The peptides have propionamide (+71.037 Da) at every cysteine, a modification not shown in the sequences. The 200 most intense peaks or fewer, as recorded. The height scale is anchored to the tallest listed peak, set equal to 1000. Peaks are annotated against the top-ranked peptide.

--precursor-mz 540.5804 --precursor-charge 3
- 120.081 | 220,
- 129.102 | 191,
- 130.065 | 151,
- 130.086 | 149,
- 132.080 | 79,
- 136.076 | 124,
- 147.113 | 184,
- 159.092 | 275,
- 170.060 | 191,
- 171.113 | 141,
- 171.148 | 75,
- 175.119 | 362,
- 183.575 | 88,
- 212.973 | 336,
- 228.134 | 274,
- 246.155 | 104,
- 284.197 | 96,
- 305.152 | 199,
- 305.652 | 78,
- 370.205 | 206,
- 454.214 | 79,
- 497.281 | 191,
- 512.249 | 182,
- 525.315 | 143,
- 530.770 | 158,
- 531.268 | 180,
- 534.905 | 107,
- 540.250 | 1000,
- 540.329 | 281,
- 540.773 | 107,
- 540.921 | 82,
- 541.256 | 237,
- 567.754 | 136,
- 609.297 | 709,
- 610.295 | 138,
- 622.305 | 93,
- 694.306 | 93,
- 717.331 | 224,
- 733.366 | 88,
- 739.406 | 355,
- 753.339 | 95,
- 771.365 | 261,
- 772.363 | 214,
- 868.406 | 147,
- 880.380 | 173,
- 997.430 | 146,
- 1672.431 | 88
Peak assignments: 175.119 y1 +R; 512.249 y4 +YSS; 609.297 y5 +P; 305.152 y5++; 868.406 y8 +GAM; 997.430 y9 +E; 567.754 y10++ +H; 717.331 y13++ +AVE; 880.380 b8; 534.905 prec-NH3+++; 136.076 Imm-Y; 159.092 Imm-W; 305.652 y5++ isotope; 610.295 y5 isotope
Top hit: WAVEHEGAMPYSSR
Match confidence: confident, 99%
Mods: none; Formula: C71H102N20O22S; Calculated mass: 1618.7198 Da; Mass error: -0.3 ppm; Cleavages seen: 8 of 13; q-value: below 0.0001; From protein: Sodium- and chloride-dependent taurine transporter (SLC6A6, Q9MZ34); Location: 588-601; Taxon: Bos taurus; Measured neutral mass: 1618.719 Da; Order not shown by the fragments: A2-E4, G7-A8, Y11-S13

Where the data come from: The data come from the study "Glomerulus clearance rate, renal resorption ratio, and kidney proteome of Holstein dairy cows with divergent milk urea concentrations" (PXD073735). The sample was prepared from Bos taurus. Experimental condition: strain: German Holstein; material: kidney cortex and medulla; medium: total mixed ration, 15% crude protein. Digestion of the proteins employed trypsin. Spectrometer: Q Exactive HF.